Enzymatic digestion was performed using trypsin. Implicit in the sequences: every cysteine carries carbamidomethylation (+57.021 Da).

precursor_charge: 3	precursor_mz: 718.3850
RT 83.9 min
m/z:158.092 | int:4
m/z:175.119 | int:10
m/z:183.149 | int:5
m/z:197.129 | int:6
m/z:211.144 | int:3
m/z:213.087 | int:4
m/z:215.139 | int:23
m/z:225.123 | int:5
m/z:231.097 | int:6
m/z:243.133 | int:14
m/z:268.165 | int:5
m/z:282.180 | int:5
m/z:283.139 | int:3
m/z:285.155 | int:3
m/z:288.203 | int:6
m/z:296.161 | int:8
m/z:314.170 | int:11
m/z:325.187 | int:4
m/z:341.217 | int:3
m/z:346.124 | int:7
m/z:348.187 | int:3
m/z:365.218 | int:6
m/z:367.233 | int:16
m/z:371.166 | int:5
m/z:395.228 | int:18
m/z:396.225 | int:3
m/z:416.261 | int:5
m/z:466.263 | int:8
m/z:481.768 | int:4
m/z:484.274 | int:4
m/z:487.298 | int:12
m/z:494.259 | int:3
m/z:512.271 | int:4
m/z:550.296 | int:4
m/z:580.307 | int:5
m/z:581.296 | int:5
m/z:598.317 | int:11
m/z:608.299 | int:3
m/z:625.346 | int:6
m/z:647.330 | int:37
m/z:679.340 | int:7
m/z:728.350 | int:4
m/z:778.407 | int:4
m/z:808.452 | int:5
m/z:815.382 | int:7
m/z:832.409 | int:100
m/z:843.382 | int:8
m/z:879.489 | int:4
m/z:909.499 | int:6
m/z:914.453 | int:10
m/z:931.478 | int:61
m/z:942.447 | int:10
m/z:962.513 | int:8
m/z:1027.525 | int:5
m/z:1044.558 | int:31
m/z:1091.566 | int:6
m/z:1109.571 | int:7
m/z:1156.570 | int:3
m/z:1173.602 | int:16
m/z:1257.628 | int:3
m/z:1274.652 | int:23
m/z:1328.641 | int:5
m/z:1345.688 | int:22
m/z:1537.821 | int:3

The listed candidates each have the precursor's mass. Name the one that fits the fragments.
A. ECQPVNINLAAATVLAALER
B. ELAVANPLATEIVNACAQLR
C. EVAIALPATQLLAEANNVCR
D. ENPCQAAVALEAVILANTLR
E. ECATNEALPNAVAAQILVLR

B. b and y ions matched to peaks: 1 for A, 19 for B, 3 for C, 2 for D and 2 for E.

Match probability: 99%
Labelled peaks: 832.409: y(7); 931.478: y(8); 647.330: y(5); 1044.558: y(9); 1274.652: y(11); 215.139: a(2); 1345.688: y(12); 395.228: b(4)-H2O; 1173.602: y(10); 243.133: b(2); 487.298: y(4); 314.170: b(3); 598.317: b(6); 175.119: y(1); 914.453: y(8)-NH3; 296.161: b(3)-H2O; 466.263: b(5)-H2O; 815.382: y(7)-NH3; 1109.571: b(11); 288.203: y(2); 231.097: int(TE); 1091.566: b(11)-H2O; 580.307: b(6)-H2O; 416.261: y(3); 225.123: b(2)-H2O; 183.149: int(PL-CO); 581.296: b(6)-NH3; 808.452: b(8); 282.180: int(PLA); 1027.525: y(9)-NH3; 484.274: b(5); 213.087: int(TE-H2O); 325.187: int(NPL); 879.489: b(9); 512.271: int(PLATE); 778.407: y(14)(2+); 158.092: y(1)-NH3; 1156.570: y(10)-NH3; 283.139: int(ANP); 1537.821: y(14)-H2O; 1257.628: y(11)-NH3; 211.144: int(PL); 285.155: int(VAN); 396.225: int(ANPL)